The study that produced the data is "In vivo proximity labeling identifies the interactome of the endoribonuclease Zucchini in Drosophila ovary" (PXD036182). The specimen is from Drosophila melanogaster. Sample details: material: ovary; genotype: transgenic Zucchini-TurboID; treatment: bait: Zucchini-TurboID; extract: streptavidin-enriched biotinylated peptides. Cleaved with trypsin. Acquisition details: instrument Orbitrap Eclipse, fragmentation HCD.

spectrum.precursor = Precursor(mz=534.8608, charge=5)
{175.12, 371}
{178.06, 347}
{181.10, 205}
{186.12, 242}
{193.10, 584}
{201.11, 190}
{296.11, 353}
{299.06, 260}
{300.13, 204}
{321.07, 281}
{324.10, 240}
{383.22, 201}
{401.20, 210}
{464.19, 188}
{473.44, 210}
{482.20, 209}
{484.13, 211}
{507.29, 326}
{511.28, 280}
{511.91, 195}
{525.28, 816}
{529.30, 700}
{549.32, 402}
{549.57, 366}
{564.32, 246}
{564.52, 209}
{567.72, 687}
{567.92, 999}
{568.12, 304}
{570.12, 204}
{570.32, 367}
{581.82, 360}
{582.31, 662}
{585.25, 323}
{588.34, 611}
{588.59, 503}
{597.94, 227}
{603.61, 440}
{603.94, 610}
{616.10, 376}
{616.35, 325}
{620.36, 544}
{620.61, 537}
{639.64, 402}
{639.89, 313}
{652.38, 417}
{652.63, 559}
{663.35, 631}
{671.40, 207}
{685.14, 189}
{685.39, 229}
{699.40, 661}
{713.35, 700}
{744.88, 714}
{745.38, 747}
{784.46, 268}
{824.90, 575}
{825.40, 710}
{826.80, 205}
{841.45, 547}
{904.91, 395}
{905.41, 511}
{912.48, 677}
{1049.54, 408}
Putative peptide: K(+57.02)ITELGYC(+57.02)C(+57.02)YYIHAKMAQAHR - low; else (+57.02)-KITELGYC(+57.02)C(+57.02)YYIHAKMAQAHR - very low
The fragments leave the site open.
Protein: ATP-dependent RNA helicase me31b (me31B, P23128)
Precursor neutral mass: 2669.268 Da
Labelled peaks, assuming the first:
{175.12, 371} y_1
{178.06, 347} unassigned
{181.10, 205} unassigned
{186.12, 242} unassigned
{193.10, 584} unassigned
{201.11, 190} unassigned
{296.11, 353} unassigned
{299.06, 260} unassigned
{300.13, 204} unassigned
{321.07, 281} unassigned
{324.10, 240} unassigned
{383.22, 201} y_3
{401.20, 210} internal TELG
{464.19, 188} unassigned
{473.44, 210} unassigned
{482.20, 209} unassigned
{484.13, 211} internal YC(+57.02)C(+57.02)
{507.29, 326} unassigned
{511.28, 280} y_4
{511.91, 195} unassigned
{525.28, 816} y_9²⁺
{529.30, 700} b_4
{549.32, 402} unassigned
{549.57, 366} unassigned
{564.32, 246} unassigned
{564.52, 209} unassigned
{567.72, 687} unassigned
{567.92, 999} unassigned
{568.12, 304} unassigned
{570.12, 204} unassigned
{570.32, 367} unassigned
{581.82, 360} y_10²⁺
{582.31, 662} y_5
{585.25, 323} unassigned
{588.34, 611} unassigned
{588.59, 503} unassigned
{597.94, 227} unassigned
{603.61, 440} y_14³⁺
{603.94, 610} y_14³⁺ isotope
{616.10, 376} unassigned
{616.35, 325} unassigned
{620.36, 544} unassigned
{620.61, 537} unassigned
{639.64, 402} unassigned
{639.89, 313} unassigned
{652.38, 417} unassigned
{652.63, 559} unassigned
{663.35, 631} y_11²⁺
{671.40, 207} unassigned
{685.14, 189} unassigned
{685.39, 229} unassigned
{699.40, 661} b_6
{713.35, 700} y_6
{744.88, 714} y_12²⁺
{745.38, 747} y_12²⁺ isotope
{784.46, 268} unassigned
{824.90, 575} y_13²⁺
{825.40, 710} y_13²⁺ isotope
{826.80, 205} unassigned
{841.45, 547} y_7
{904.91, 395} y_14²⁺
{905.41, 511} y_14²⁺ isotope
{912.48, 677} y_8
{1049.54, 408} y_9